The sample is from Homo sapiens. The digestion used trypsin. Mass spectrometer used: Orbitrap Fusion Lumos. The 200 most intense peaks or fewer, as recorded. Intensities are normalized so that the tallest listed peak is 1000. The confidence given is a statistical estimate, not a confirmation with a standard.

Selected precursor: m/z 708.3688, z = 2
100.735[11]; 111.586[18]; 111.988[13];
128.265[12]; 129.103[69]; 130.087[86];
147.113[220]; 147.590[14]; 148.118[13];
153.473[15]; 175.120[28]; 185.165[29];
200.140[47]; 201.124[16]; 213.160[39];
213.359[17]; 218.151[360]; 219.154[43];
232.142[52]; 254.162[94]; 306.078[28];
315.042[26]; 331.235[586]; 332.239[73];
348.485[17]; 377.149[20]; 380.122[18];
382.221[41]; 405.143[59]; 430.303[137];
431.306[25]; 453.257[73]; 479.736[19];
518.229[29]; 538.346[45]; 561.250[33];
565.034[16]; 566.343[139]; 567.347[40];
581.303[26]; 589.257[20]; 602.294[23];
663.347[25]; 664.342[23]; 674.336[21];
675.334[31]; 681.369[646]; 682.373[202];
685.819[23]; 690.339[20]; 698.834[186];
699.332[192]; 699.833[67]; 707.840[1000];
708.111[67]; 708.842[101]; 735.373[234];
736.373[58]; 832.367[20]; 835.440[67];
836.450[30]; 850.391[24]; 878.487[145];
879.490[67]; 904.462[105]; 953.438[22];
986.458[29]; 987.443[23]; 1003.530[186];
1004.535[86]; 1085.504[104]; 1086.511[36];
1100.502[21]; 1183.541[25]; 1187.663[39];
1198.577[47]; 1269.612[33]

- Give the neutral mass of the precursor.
  The value is 1414.723 Da, the product of (m/z − 1.00728) and 2.

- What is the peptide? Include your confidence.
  {"RPGAALDPGC[Trioxidation]VLAK": 0.90}

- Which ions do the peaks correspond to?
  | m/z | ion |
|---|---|
| 147.113 | y1 |
| 218.151 | y2 |
| 331.235 | y3 |
| 430.303 | y4 |
| 581.303 | y5 |
| 735.373 | y7 |
| 850.391 | y8 |
| 254.162 | b2 |
| 382.221 | b4 |
| 453.257 | b5 |
| 566.343 | b6 |
| 681.369 | b7 |
| 835.440 | b9 |
| 1085.504 | b11 |
| 129.103 | y1-18 |
| 130.087 | y1-17 |
| 200.140 | y2-18 |
| 201.124 | y2-17 |
| 664.342 | b7-17 |
| 538.346 | a6 |
| 185.165 | internal VL-28 |
| 213.160 | internal VL |
| 306.078 | internal PGC[Trioxidation] |
| 405.143 | internal PGC[Trioxidation]V |
| 518.229 | internal PGC[Trioxidation]VL |
| 148.118 | y1 iso1 |
| 219.154 | y2 iso1 |
| 332.239 | y3 iso1 |
| 431.306 | y4 iso1 |
| 567.347 | b6 iso1 |
| 682.373 | b7 iso1 |
| 736.373 | y7 iso1 |
| 836.450 | b9 iso1 |
| 1086.511 | b11 iso1 |

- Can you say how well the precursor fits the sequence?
  Theory gives m/z 708.3692; the error is then -0.6 ppm.

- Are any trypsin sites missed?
  Missed sites: 0.